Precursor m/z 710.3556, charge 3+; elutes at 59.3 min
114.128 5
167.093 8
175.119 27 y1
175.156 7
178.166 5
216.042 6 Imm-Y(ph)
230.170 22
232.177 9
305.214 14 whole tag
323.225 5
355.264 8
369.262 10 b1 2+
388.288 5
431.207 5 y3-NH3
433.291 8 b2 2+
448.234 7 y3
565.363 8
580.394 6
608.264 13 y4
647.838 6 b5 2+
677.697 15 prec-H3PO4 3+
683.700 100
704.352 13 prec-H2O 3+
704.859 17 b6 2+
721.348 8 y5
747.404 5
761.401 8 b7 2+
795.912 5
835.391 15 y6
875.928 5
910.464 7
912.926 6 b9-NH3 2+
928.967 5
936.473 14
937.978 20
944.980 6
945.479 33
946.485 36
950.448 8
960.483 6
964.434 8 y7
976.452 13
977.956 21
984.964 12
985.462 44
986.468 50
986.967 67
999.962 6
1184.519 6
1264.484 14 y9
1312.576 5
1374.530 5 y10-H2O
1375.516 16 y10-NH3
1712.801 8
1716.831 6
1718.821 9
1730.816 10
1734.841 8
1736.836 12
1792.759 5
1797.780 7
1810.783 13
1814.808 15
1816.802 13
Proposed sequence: (+304.21)-K(+304.21)QGY(+79.97)ENLC(+57.02)C(+57.02)LR
Match probability: 99%
Alternatives: none close
PTMs: a TMTpro tag on the N-terminus, a TMTpro tag on K1, phosphorylation on Y4, carbamidomethylation on C8 and carbamidomethylation on C9; Error: -0.3 ppm; Cleavages seen: 8 of 10; Observed mass: 2128.045 Da; Residues whose order the peaks leave open: G3-Y4, C9-L10

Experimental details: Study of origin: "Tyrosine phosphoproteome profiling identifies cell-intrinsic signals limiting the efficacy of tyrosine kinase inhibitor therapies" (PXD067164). The sample originates from Homo sapiens. Sample details: material: cultured cancer cells; medium: RPMI-1640 with 10% FBS; extract: phosphotyrosine peptide immunoprecipitation then Fe-NTA enrichment. Digestion protease: trypsin. Measured on Orbitrap Exploris 480 (HCD).